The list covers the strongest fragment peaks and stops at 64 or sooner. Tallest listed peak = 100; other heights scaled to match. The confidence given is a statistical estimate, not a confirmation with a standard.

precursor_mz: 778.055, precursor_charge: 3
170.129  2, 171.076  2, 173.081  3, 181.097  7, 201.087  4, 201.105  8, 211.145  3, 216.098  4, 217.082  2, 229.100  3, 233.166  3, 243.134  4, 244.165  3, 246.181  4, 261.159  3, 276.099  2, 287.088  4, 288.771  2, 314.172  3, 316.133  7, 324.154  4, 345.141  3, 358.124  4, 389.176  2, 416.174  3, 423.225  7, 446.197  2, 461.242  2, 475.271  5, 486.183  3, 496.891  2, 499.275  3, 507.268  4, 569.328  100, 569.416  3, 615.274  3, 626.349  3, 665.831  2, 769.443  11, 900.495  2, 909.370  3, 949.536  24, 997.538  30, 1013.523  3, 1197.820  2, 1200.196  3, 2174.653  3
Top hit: (+57.02)-GTEAAGAM(+15.99)FLEAIPMSIPPEVK
P(correct): 40%
Next best: other (confidence 60%)
Neutral mass: 2331.143 Da
Marked peaks: {"int. EA": 201.087, "int. PM-CO": 201.105, "int. IP": 211.145, "b2": 216.098, "int. PM": 229.100, "int. FL-CO": 233.166, "int. LE": 243.134, "y2": 246.181, "int. FL": 261.159, "int. GAM(+15.99)": 276.099, "int. LEA": 314.172, "int. PMS": 316.133, "int. PPE": 324.154, "b3": 345.141, "b4": 416.174, "int. PPEV": 423.225, "int. FLEA": 461.242, "y9++": 499.275, "y5": 569.328, "b7": 615.274, "y7": 769.443, "y8": 900.495, "b9": 909.370, "y9": 997.538}

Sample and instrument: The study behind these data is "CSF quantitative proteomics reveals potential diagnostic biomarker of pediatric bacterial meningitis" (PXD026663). Sampled organism(s): Homo sapiens. Conditions of this sample: material: cerebrospinal fluid. Enzymatic digestion was performed using trypsin. The instrument in this experiment was Q Exactive. Note that fragments of known charge are reported as if singly charged.